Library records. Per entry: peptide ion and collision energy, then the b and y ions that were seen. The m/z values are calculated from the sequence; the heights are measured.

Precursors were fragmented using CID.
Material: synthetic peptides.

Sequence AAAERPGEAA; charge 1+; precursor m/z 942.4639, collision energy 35
444.209	20	y5
499.262	38	b5
600.310	45	y6
653.337	18	b7
729.353	6	y7
782.379	100	b8
800.390	7	y8
853.416	16	b9
871.427	53	y9

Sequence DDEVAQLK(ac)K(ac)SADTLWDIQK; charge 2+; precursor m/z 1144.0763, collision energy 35
360.104	3	b3
388.255	7	y3
459.172	4	b4
503.282	32	y4
530.209	5	b5
658.268	5	b6
689.362	46	y5
743.357	2	b13^2
758.904	2	y12^2
771.352	18	b7
802.446	18	y6
815.446	2	y13^2
879.475	11	y14^2
903.493	27	y7
914.994	24	y15^2
941.457	31	b8
950.452	2	b16^2
964.528	5	y16^2
1006.994	1	b17^2
1018.520	35	y8
1029.049	4	y17^2
1071.023	4	b18^2
1086.563	2	y18^2
1089.557	33	y9
1111.563	63	b9
1176.589	100	y10
1198.595	14	b10
1269.632	9	b11
1346.695	66	y11
1384.659	10	b12
1485.707	11	b13
1516.801	41	y12
1598.791	19	b14
1629.885	18	y13
1757.943	8	y14
1784.870	19	b15
1828.980	4	y15
1899.897	4	b16

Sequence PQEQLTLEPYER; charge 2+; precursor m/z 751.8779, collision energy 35
226.119	13	b2
304.162	4	y2
355.161	24	b3
403.706	4	y6^2
454.230	6	y7^2
467.225	9	y3
483.220	28	b4
510.772	17	y8^2
564.278	100	y4
574.801	33	y9^2
596.304	28	b5
639.322	31	y10^2
693.320	94	y5
697.352	28	b6
703.352	19	y11^2
806.404	44	y6
810.436	13	b7
907.452	69	y7
939.478	31	b8
1020.536	46	y8
1036.531	4	b9
1148.595	39	y9
1199.594	4	b10
1277.637	50	y10
1328.637	7	b11

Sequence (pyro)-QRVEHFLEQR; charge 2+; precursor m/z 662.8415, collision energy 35
268.140	20	b2
303.178	63	y2
317.159	2	b5^2
367.209	4	b3
390.693	8	b6^2
415.219	6	y6^2
432.220	8	y3
447.235	5	b7^2
479.741	1	y7^2
496.251	39	b4
511.756	12	b8^2
529.275	2	y8^2
545.304	18	y4
575.786	11	b9^2
633.310	29	b5
692.373	27	y5
780.379	15	b6
829.432	59	y6
893.463	22	b7
958.474	11	y7
1022.505	100	b8
1057.542	29	y8
1150.564	17	b9

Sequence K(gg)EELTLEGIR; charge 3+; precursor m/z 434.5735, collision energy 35
173.116	1	y3^2
175.119	9	y1
186.598	1	b2^2
237.637	6	y4^2
251.119	2	b3^2
288.203	6	y2
294.179	48	y5^2
307.661	3	b4^2
344.703	25	y6^2
345.224	100	y3
358.185	37	b5^2
372.188	4	b2
401.245	14	y7^2
414.727	61	b6^2
465.766	12	y8^2
474.267	91	y4
479.248	86	b7^2
501.230	2	b3
507.759	14	b8^2
530.288	2	y9^2
564.301	7	b9^2
587.351	27	y5
614.314	11	b4
688.399	3	y6
715.362	28	b5
828.446	12	b6
930.525	1	y8

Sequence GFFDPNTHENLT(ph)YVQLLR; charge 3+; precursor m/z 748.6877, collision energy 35
288.203	5	y2
314.711	1	y5^2
352.166	5	b3
396.242	2	y6^2
401.287	9	y3
458.701	2	b8^2
467.193	8	b4
486.749	2	y7^2
523.222	2	b9^2
529.346	40	y4
543.291	3	y8^2
564.245	3	b5
580.244	4	b10^2
600.313	5	y9^2
628.414	37	y5
636.786	20	b11^2
664.834	5	y10^2
678.288	19	b6
727.293	15	b12^2
733.364	9	y11^2
779.336	3	b7
783.887	3	y12^2
791.477	20	y6
808.825	2	b13^2
840.909	20	y13^2
858.359	10	b14^2
889.435	100	y14^2
916.395	3	b8
922.388	6	b15^2
946.949	36	y15^2
972.491	18	y7
978.930	4	b16^2
1020.483	64	y16^2
1035.472	7	b17^2
1045.437	1	b9
1085.575	5	y8
1159.480	3	b10
1199.618	1	y9
1272.564	2	b11

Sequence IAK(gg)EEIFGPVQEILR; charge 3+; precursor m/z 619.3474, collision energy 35
185.128	2	b2
288.203	8	y2
329.698	3	y5^2
379.232	1	y6^2
399.721	5	b6^2
401.287	12	y3
427.266	70	b3
456.269	72	y8^2
473.256	16	b7^2
501.766	14	b8^2
530.330	100	y4
550.293	2	b9^2
556.309	5	b4
586.345	20	y10^2
599.827	14	b10^2
650.867	3	y11^2
658.388	45	y5
663.856	10	b11^2
685.352	10	b5
715.388	8	y12^2
728.378	7	b12^2
757.457	8	y6
784.920	5	b13^2
798.436	40	b6
836.457	27	y13^2
841.462	10	b14^2
854.509	44	y7
871.975	16	y14^2
911.531	32	y8
945.504	27	b7
1002.525	26	b8
1058.599	6	y9
1198.647	2	b10

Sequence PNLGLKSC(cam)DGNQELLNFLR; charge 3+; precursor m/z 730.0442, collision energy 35
288.203	13	y2
325.187	4	b3
355.713	2	b7^2
382.208	2	b4
388.245	3	y6^2
435.271	35	y3
493.242	3	b9^2
495.293	15	b5
516.795	10	y8^2
521.753	2	b10^2
549.314	97	y4
573.817	6	y9^2
578.774	12	b11^2
602.328	5	y10^2
623.388	26	b6
642.804	50	b12^2
659.841	6	y11^2
662.398	100	y5
707.325	66	b13^2
710.420	13	b7
739.856	3	y12^2
763.867	18	b14^2
775.482	84	y6
783.372	14	y13^2
820.409	14	b15^2
847.420	2	y14^2
870.450	8	b8
877.431	19	b16^2
904.525	56	y7
932.473	1	y16^2
950.965	7	b17^2
985.477	12	b9
989.015	3	y17^2
1007.507	5	b18^2
1032.584	14	y8
1042.499	7	b10
1146.627	2	y9
1156.542	12	b11
1203.648	2	y10
1284.600	3	b12
1318.675	1	y11
1413.643	2	b13

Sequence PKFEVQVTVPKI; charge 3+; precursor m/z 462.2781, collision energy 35
226.155	27	b2
228.663	13	y4^2
260.197	13	y2
301.171	13	b5^2
328.721	7	y6^2
357.250	80	y3
365.200	33	b6^2
392.750	20	y7^2
414.734	33	b7^2
442.284	7	y8^2
456.318	20	y4
514.792	13	b9^2
557.366	100	y5
601.334	20	b5
627.366	33	b11^2
656.434	60	y6
729.393	20	b6
828.461	13	b7

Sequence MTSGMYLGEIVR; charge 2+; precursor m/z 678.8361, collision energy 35
233.095	10	b2
274.187	8	y2
320.127	1	b3
377.149	5	b4
387.271	14	y3
490.765	4	y8^2
508.189	17	b5
516.314	12	y4
562.792	16	y10^2
573.336	100	y5
613.316	11	y11^2
671.253	8	b6
686.420	50	y6
784.337	34	b7
841.358	5	b8
849.483	89	y7
970.401	8	b9
980.523	13	y8
1037.545	20	y9
1083.485	10	b10
1124.577	58	y10
1182.553	11	b11
1225.625	7	y11

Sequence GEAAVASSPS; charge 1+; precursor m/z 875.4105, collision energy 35
329.146	1	b4
428.214	3	b5
448.204	3	y5
499.251	7	b6
547.272	4	y6
586.283	10	b7
618.309	1	y7
673.315	100	b8
689.346	2	y8
770.368	20	b9

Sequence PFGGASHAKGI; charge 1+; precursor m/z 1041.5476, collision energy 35
517.241	2	b6
525.314	5	y5
612.346	6	y6
654.299	33	b7
725.337	91	b8
740.405	4	y8
797.426	17	y9
853.432	100	b9
910.453	19	b10
944.495	4	y10